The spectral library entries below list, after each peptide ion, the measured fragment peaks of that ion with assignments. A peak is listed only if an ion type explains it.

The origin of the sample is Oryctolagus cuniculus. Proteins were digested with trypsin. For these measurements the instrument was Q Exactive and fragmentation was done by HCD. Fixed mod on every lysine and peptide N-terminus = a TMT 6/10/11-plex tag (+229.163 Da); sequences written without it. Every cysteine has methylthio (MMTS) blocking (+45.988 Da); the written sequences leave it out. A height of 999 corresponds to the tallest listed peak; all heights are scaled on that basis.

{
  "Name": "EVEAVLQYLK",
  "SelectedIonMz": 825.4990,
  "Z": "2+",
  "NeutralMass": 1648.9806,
  "mzs": [230.170, 331.217, 359.212, 376.274, 587.325, 652.419, 658.359, 757.426, 780.479, 870.511, 998.571],
  "intensities": [999, 340, 523, 387, 381, 273, 639, 776, 258, 316, 337],
  "label": ["intact tag", "a1", "b1", "y1", "b3", "y3", "b4", "b5", "y4", "b6", "b7"]
}
Match confidence: near certain